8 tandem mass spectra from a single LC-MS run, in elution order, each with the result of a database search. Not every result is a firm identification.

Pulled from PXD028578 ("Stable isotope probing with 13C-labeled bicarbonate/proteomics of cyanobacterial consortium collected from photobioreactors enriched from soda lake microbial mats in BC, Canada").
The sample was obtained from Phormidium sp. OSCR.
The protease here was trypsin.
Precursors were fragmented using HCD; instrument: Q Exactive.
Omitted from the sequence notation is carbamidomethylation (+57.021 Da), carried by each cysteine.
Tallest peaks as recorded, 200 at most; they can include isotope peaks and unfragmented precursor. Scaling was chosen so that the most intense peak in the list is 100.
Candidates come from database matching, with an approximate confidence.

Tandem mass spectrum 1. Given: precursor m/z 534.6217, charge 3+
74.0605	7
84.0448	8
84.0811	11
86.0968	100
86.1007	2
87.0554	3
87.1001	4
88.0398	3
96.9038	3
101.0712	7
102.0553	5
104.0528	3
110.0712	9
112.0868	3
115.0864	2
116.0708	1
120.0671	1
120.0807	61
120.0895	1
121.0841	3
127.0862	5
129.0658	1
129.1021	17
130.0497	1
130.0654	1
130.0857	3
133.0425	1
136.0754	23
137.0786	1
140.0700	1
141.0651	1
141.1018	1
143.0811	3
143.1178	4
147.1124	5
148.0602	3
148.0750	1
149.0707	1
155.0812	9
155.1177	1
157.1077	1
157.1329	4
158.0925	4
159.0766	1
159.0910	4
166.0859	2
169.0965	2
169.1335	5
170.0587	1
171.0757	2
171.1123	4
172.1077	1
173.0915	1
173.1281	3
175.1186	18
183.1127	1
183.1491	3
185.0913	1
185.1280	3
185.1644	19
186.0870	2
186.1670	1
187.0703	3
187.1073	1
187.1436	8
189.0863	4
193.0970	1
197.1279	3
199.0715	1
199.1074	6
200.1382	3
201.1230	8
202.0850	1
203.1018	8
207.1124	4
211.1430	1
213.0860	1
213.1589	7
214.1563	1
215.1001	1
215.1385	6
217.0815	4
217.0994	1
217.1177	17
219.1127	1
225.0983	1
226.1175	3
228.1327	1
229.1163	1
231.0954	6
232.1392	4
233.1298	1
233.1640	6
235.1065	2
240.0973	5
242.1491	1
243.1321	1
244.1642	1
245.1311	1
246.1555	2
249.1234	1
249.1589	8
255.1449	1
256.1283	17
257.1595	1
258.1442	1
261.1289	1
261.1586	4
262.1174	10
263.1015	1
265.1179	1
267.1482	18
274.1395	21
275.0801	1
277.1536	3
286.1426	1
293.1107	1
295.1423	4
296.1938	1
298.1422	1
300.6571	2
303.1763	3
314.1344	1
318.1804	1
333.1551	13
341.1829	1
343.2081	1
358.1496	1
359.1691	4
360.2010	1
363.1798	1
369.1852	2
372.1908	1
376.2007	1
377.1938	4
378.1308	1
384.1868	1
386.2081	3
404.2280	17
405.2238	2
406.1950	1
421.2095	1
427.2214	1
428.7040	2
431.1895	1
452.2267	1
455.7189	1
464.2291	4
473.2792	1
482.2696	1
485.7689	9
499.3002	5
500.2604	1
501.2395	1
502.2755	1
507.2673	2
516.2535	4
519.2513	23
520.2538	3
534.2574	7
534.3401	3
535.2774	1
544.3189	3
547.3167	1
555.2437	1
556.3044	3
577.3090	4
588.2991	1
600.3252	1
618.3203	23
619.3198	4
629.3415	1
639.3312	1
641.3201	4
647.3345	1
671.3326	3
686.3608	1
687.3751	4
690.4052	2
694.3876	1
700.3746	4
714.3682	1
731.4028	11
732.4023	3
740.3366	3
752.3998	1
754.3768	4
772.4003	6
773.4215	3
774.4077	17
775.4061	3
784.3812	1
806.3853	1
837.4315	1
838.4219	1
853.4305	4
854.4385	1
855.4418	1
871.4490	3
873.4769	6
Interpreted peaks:
74.06  immonium T
84.08  immonium K-NH3
86.10  immonium L/I
87.10  immonium L/I+i
88.04  immonium D
112.09  immonium R-NH3
127.09  b3-H2O²⁺
157.11  y1-H2O
158.09  y1-NH3
175.12  y1
183.11  b2-NH3
185.09  b4-NH3²⁺
200.14  b2
232.14  y2
300.66  y6-H2O²⁺
303.18  y3
386.21  b4
404.23  y4
427.22  b9-H2O²⁺
501.24  y5-H2O
519.25  y5
520.25  y5+i
556.30  b6
618.32  y6
619.32  y6+i
671.33  b7
714.37  b15²⁺
731.40  y7
732.40  y7+i
754.38  b8-H2O
853.43  b9-H2O
854.44  b9-H2O+i
871.45  b9
Assignment: AKADGIDTVIVDTAGR
Confidence: 99%
Molecular formula: C67H116N20O25
Cleavages seen: 11 of 15
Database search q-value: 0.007

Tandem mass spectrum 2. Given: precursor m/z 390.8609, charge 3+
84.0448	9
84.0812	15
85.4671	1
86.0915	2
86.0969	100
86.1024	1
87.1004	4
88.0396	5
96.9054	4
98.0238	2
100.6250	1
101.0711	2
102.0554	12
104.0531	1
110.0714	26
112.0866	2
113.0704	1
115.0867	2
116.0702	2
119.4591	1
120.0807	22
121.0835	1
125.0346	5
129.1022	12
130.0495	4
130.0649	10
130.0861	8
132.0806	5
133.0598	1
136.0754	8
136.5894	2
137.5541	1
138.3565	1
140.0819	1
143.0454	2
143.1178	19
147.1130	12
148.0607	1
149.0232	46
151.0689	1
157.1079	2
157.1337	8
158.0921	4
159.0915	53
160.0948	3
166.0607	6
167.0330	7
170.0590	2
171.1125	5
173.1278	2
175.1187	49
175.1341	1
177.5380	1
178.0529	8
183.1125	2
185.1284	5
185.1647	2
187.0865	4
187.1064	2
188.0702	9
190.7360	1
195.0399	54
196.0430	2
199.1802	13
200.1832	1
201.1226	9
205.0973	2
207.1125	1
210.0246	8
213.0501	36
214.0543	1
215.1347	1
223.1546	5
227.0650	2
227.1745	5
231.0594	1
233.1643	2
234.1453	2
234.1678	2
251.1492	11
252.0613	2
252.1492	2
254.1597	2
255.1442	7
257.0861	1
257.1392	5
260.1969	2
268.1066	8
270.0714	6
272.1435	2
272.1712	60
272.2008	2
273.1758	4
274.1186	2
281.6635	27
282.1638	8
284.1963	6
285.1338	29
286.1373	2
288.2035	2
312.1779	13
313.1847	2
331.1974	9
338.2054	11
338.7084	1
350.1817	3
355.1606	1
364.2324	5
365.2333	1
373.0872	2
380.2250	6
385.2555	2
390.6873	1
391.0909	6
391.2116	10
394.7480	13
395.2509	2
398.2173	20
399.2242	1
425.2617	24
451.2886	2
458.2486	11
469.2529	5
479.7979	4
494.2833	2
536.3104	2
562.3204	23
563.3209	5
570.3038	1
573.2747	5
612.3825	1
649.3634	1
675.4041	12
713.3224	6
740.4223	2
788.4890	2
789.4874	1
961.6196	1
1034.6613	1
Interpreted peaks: -
Assignment: not identified

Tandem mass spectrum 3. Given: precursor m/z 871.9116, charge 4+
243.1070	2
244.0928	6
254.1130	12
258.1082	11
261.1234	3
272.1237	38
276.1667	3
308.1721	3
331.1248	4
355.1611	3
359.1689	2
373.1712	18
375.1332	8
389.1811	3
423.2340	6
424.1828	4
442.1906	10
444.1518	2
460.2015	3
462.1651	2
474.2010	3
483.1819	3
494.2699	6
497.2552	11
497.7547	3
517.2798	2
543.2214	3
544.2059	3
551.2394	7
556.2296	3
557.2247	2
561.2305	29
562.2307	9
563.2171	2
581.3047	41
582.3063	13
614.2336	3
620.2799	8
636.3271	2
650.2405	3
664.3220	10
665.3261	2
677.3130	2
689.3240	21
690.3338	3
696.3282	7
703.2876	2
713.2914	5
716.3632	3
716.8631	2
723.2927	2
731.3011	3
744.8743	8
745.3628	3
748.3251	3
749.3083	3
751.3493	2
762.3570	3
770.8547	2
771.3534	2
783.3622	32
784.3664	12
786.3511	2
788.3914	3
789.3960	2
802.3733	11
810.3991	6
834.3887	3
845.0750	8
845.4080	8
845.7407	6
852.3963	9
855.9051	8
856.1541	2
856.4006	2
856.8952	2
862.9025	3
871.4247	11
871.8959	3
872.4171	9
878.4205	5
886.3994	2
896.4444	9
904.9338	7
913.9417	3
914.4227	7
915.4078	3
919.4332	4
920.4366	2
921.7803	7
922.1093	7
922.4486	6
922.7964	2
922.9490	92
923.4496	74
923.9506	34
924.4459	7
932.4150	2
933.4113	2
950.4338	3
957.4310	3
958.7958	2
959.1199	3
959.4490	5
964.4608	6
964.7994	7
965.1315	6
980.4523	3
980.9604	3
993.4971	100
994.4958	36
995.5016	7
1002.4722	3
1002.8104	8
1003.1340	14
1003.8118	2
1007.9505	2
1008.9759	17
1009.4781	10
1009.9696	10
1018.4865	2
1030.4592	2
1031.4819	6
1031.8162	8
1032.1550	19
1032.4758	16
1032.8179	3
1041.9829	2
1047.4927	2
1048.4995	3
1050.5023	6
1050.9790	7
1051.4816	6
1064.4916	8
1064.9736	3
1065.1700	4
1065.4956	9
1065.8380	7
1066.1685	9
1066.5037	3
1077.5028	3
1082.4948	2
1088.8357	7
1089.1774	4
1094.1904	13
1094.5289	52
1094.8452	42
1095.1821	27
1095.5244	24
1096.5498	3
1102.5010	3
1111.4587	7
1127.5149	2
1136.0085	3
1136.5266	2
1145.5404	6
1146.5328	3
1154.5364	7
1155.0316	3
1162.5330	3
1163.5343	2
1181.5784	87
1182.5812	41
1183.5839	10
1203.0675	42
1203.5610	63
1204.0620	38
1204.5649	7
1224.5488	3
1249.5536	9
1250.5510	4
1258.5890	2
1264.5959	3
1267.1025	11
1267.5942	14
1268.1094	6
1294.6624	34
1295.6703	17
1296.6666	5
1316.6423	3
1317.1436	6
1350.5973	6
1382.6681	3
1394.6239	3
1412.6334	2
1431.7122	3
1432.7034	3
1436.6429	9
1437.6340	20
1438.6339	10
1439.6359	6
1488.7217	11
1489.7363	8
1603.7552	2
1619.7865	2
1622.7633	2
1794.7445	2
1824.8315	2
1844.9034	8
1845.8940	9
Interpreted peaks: -
Assignment: no reliable match
Seems to contain ions of: TTSTSNQMVKPYQGDPQMGHLSTPISDSAFTR (4+), giving y2 276.17, y3 423.23, y4 494.27, y5 581.30, y6 696.33, y7 783.36, y8 896.44, y9 993.50, y11 1181.58, y12 1294.66, y15 1619.79, y17 1844.90

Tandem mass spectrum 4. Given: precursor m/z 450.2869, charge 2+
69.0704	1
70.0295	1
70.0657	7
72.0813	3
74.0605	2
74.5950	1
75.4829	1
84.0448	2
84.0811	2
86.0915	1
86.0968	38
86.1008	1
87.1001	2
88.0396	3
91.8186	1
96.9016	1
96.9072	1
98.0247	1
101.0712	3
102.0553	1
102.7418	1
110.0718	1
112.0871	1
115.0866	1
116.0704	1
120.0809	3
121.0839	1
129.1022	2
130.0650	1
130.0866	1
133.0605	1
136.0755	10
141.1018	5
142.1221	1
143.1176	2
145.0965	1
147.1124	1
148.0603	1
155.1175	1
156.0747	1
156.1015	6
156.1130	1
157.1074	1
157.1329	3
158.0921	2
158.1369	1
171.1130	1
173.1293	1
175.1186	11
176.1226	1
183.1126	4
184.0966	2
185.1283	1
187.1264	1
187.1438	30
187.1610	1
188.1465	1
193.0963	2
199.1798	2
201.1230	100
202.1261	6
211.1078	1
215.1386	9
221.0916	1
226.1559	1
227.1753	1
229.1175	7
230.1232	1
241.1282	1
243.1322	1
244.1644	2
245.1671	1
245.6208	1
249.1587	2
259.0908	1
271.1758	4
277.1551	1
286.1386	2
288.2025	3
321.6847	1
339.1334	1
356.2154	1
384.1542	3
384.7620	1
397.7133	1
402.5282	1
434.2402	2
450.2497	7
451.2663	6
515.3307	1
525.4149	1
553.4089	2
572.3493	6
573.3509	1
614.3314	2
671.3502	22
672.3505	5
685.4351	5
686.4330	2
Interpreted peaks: -
Assignment: not identified

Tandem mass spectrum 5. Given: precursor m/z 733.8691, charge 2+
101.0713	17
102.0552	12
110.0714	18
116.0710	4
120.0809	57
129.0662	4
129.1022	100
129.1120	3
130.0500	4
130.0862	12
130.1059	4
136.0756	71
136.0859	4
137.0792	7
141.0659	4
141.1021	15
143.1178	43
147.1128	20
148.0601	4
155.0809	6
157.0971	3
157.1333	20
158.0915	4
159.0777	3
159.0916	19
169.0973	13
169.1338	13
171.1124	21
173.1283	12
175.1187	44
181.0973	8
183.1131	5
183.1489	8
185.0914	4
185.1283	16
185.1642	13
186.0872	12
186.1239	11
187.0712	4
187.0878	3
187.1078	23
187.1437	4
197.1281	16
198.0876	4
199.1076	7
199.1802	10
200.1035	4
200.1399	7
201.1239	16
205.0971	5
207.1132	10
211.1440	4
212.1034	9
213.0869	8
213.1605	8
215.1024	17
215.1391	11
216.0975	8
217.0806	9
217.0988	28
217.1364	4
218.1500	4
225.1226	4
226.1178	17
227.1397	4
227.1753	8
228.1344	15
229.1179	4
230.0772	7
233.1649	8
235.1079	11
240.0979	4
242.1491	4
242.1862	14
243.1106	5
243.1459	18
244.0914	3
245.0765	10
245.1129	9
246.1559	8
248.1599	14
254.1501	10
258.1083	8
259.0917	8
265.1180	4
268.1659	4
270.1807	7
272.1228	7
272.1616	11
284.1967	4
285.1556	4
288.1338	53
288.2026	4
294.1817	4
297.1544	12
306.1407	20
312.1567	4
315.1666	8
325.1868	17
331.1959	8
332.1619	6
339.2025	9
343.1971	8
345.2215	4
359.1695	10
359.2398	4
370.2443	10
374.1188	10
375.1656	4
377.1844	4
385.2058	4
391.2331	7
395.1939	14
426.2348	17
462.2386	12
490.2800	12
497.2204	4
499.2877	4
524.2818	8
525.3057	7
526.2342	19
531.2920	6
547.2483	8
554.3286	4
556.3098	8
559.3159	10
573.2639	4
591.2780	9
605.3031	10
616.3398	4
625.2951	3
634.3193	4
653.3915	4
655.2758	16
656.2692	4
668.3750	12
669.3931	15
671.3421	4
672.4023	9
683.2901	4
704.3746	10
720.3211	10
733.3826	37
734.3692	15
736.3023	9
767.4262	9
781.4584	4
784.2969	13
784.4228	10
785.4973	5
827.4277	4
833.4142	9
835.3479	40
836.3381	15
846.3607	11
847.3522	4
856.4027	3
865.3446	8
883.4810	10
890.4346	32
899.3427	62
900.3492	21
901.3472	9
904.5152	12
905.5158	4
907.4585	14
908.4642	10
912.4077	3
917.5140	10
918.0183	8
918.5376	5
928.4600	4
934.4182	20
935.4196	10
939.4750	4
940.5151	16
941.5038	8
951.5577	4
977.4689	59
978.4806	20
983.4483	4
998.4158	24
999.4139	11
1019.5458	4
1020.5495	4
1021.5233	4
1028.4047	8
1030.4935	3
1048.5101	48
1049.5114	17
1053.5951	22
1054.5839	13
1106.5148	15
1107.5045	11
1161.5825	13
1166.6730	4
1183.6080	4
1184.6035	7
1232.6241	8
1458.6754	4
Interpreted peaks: -
Assignment: no confident match
Seems to contain ions of: LKQEGIDVGLINKPTLNVVDEEMM[Oxidation]TK (4+), giving y1 147.11, b2 242.19, y2 248.16, b3 370.24, y3 395.19, b4 499.29, y4 526.23, b5 556.31, y5 655.28, b6 669.39, b7 784.42, y7 899.34, b9 940.52, y8 998.42, b10 1053.60, b11 1166.67

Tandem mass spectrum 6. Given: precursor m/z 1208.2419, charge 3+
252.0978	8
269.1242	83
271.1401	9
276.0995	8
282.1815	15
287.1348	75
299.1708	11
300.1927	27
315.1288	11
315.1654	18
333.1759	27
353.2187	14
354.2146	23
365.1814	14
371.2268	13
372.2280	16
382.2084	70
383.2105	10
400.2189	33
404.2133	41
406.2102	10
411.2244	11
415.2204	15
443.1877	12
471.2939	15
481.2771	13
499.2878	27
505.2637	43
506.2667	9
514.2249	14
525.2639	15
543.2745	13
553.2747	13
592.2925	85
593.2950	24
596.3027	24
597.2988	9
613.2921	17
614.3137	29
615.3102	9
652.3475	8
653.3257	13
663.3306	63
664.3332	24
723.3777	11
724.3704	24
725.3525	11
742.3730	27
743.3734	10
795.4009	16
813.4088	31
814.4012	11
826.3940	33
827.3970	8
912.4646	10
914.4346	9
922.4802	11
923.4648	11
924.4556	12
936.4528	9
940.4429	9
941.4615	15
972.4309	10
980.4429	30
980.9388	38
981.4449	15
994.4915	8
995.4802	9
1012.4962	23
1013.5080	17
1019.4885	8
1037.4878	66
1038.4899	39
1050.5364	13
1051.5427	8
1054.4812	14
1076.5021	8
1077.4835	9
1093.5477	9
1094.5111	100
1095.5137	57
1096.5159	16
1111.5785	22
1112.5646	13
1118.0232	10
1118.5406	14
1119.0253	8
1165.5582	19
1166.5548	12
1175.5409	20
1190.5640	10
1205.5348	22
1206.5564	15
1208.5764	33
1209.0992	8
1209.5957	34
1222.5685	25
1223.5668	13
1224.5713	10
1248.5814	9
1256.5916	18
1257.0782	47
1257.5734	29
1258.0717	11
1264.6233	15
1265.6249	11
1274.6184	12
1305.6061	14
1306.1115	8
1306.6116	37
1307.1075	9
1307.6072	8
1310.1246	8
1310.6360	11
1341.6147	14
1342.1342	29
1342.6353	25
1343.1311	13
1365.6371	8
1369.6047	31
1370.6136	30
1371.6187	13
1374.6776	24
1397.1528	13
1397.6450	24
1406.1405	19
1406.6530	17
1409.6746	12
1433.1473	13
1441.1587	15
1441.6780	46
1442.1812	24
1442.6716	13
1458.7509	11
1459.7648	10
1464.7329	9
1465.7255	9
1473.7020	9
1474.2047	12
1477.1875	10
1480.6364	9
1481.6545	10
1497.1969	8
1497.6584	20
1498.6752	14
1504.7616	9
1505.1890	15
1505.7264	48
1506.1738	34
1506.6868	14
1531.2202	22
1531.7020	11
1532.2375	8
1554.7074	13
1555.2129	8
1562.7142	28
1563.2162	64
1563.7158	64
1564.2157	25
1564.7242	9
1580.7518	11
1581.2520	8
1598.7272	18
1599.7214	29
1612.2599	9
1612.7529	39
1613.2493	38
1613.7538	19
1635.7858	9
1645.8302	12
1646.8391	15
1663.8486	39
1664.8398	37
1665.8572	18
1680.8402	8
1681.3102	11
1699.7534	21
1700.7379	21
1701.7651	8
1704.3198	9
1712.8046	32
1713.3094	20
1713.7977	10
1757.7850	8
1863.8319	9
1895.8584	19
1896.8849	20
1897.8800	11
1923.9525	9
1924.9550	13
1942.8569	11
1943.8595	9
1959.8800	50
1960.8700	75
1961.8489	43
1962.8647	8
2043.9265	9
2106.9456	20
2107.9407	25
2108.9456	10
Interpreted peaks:
269.12  internal GPN
271.14  internal AAQ
282.18  internal SLV-H2O
299.17  internal QAV
300.19  internal SLV
315.13  internal DGAA
315.17  y3-H2O
333.18  y3
404.21  y4
406.21  internal YNK
415.22  internal SLVD
505.26  y5
506.27  y5+i
553.27  internal YNKF
592.29  y6
593.30  y6+i
663.33  y7
664.33  y7+i
826.39  y8
827.40  y8+i
940.44  y9
1012.50  b19-NH3²⁺
1037.49  y10
1038.49  y10+i
1076.50  y11-H2O
1077.48  y11-NH3
1094.51  y11
1095.51  y11+i
1096.52  y11+2i
1205.53  y12-NH3
1222.57  y12
1223.57  y12+i
1224.57  y12+2i
1248.58  y22²⁺
1256.59  b23-NH3²⁺
1342.13  b25²⁺
1342.64  b25²⁺+i
1343.13  b25²⁺+2i
1397.65  y25²⁺
1481.65  y14
1497.20  y28²⁺
1554.71  y29²⁺
1555.21  y29²⁺+i
1701.77  b32-NH3²⁺
1704.32  y32²⁺
Assignment: SQSLVDGAAQAVYNKFPYTTQMQGPNYASTAEGK
Confidence: 90%
Molecular formula: C158H240N42O54S
Cleavages seen: 16 of 33
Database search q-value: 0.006

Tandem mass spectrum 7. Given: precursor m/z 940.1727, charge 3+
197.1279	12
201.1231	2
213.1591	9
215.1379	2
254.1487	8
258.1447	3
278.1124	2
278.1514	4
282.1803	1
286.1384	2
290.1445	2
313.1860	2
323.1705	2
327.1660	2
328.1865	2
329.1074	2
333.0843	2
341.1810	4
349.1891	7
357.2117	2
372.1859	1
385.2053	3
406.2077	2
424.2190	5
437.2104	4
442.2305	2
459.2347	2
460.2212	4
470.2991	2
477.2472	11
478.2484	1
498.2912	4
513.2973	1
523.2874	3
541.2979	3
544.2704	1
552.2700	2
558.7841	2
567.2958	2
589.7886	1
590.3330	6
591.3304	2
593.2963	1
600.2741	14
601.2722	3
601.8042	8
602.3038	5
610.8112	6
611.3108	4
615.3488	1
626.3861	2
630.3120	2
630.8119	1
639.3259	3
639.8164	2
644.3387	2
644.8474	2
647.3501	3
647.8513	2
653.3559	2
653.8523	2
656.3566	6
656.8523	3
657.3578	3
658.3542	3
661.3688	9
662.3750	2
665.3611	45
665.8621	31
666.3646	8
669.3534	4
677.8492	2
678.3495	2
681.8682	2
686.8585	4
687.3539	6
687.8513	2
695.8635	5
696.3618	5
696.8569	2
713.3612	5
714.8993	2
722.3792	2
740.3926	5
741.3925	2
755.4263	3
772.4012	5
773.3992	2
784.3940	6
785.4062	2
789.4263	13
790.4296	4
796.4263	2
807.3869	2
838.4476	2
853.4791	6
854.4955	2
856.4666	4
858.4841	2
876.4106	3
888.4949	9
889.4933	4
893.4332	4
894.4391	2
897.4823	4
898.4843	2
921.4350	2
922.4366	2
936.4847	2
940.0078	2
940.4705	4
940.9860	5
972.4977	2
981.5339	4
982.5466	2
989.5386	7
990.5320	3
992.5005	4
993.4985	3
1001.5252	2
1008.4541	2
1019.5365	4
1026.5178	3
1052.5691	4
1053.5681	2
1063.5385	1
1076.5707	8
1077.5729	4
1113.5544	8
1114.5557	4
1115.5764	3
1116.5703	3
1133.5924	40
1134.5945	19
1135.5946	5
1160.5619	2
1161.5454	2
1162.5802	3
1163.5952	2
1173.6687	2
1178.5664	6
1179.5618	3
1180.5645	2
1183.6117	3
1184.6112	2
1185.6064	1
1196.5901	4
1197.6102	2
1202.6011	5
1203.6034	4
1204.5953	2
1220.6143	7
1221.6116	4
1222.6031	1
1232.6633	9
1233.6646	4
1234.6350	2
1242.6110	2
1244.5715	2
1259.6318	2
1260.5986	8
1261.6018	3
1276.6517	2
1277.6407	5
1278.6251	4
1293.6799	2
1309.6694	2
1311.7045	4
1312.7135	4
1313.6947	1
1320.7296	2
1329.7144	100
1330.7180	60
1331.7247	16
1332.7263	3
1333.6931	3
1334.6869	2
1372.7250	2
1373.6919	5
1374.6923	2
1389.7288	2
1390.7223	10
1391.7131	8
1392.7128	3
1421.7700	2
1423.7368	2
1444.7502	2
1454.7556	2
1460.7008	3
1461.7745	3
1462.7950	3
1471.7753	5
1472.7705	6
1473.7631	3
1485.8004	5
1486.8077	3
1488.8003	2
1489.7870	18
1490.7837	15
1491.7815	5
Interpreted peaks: -
Assignment: no reliable match

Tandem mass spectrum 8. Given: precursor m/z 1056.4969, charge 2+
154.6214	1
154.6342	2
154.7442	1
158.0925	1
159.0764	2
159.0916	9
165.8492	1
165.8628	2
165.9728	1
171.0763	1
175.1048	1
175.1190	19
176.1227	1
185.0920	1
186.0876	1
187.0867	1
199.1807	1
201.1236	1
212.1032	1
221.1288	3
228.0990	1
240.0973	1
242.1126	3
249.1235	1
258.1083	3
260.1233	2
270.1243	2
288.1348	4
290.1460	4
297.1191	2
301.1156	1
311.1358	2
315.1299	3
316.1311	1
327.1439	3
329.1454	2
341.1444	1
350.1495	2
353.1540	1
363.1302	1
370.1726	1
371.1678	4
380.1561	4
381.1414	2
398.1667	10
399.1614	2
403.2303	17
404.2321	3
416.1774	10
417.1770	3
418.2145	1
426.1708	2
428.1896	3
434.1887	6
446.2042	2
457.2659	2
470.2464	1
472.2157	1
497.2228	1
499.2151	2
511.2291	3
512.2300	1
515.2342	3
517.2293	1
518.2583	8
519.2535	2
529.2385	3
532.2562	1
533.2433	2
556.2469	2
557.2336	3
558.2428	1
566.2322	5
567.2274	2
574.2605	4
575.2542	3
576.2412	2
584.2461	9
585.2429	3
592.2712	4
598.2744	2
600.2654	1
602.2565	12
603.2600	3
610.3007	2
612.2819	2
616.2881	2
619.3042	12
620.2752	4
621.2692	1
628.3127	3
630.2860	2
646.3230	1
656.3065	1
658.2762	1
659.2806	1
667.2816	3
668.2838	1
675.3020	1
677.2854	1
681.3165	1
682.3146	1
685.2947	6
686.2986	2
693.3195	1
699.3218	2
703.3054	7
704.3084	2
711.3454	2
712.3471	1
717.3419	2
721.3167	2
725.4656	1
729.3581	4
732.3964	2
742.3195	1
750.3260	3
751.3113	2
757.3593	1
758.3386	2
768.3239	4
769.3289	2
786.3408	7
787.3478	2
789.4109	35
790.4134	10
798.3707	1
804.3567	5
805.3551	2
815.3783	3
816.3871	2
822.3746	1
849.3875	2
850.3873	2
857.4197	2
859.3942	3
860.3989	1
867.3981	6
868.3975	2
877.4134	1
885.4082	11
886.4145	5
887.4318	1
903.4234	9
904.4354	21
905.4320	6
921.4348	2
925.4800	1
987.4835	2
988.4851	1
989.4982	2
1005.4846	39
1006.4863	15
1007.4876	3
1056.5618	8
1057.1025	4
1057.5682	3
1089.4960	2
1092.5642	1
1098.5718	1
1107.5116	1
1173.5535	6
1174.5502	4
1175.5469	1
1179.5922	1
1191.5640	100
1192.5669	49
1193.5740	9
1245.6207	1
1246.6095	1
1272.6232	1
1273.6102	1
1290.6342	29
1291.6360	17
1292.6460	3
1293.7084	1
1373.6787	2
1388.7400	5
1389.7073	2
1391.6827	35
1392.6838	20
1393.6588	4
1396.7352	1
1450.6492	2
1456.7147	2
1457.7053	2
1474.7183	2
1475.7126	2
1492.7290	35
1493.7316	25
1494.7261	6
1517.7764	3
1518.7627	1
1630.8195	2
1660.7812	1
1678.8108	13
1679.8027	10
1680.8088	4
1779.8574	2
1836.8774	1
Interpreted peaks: -
Assignment: unknown